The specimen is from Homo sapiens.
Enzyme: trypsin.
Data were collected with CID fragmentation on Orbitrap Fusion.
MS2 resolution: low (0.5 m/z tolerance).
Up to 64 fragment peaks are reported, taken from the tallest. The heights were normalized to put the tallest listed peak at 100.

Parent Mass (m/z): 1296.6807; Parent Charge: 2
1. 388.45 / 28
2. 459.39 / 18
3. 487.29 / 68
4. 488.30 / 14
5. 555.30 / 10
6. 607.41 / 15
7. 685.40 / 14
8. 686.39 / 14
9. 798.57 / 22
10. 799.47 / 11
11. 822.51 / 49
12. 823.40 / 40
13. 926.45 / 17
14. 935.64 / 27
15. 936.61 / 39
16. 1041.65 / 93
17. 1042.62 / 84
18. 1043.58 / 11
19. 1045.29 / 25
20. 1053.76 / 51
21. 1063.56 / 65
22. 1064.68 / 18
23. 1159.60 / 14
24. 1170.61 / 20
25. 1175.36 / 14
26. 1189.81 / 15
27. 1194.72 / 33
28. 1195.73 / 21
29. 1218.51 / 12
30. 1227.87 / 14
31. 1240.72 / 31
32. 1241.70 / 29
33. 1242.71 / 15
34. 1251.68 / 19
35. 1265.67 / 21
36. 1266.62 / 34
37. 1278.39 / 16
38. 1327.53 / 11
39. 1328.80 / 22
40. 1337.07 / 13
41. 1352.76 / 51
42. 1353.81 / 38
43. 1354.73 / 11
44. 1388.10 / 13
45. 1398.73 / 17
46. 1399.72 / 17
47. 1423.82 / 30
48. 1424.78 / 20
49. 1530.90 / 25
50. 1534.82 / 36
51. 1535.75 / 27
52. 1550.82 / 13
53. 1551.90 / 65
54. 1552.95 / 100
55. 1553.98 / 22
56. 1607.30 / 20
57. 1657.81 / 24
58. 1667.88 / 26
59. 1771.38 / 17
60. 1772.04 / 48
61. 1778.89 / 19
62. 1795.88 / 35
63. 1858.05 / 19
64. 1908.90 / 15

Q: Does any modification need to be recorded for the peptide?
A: Yes. Modification entry: a TMT 6/10/11-plex tag on the N-terminus, carbamidomethylation on C18 and a TMT 6/10/11-plex tag on K20.

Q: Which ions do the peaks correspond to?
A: y3 (607.41) | y5 (822.51) | y6 (935.64) | y7 (1063.56) | y8 (1194.72) | y9 (1265.67) | y10 (1352.76) | y11 (1423.82) | y12 (1551.90) | y17++ (1053.76) | b2 (388.45) | b3 (487.29) | b5 (685.40) | b6 (798.57) | b8 (1041.65) | b10 (1240.72) | b12 (1398.73) | b14 (1657.81) | b16 (1858.05) | y12-NH3 (1534.82) | a3 (459.39) | b3 iso1 (488.30) | b6 iso1 (799.47) | y7 iso1 (1064.68) | y8 iso1 (1195.73) | b10 iso1 (1241.70) | y10 iso1 (1353.81) | b12 iso1 (1399.72) | y11 iso1 (1424.78) | y12-NH3 iso1 (1535.75)

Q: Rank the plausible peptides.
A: [TMT6plex]-ASVPTIQDQASAMQLSQC[Carbamidomethyl]AK[TMT6plex]
Probability correct: 99%

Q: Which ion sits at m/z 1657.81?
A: The ion b14 gives the peak at m/z 1657.81; it corresponds to the first 14 residues (ASVPTIQDQASAMQ), charge 1+.